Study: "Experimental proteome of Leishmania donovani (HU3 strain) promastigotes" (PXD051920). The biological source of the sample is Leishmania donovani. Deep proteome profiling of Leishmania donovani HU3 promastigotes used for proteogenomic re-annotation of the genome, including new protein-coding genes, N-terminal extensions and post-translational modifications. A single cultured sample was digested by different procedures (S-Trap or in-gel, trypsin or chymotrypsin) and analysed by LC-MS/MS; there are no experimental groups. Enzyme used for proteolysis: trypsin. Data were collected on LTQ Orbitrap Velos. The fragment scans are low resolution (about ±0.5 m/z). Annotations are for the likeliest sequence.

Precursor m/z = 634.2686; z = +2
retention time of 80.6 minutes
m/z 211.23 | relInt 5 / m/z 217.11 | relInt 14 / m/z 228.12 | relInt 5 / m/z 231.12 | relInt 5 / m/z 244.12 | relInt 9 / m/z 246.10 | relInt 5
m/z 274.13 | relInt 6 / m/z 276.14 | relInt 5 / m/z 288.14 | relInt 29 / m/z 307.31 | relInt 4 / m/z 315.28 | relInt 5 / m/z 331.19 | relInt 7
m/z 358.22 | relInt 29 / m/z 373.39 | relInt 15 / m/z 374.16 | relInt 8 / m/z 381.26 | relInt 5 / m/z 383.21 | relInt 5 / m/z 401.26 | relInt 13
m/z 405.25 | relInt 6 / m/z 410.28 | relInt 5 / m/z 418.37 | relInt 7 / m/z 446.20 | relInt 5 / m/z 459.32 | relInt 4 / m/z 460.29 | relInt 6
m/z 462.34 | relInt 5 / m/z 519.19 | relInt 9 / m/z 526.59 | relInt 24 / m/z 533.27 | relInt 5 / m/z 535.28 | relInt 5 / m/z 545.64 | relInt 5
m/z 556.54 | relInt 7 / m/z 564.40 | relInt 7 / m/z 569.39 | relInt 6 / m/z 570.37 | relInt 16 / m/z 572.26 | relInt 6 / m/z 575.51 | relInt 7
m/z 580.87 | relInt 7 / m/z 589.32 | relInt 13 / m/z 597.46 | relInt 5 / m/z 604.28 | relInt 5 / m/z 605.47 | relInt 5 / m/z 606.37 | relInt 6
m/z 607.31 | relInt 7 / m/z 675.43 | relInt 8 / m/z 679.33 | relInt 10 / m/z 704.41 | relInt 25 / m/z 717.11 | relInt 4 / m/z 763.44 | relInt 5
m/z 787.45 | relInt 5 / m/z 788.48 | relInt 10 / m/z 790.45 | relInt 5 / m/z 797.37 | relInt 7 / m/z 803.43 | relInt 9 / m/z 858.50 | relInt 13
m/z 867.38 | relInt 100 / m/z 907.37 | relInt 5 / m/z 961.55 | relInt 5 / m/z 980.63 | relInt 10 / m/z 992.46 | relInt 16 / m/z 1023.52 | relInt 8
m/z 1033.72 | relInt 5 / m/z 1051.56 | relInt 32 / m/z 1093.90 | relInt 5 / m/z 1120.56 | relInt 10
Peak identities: 217.11 b2; 373.39 a4; 383.21 b4-H2O; 401.26 b4; 519.19 y4; 526.59 y9++; 589.32 b6; 679.33 y5; 867.38 y7; 907.37 b9; 1051.56 y9
Match: TDPSGMC[Carbamidomethyl]SAWR
Confidence: 0.99
Not ruled out: n/a
Mods: carbamidomethylation on C7; Cleavages seen: 5 of 10; Stretches of unproven order: T1-D2, P3-S4, G5-M6, S8-A9, W10-R11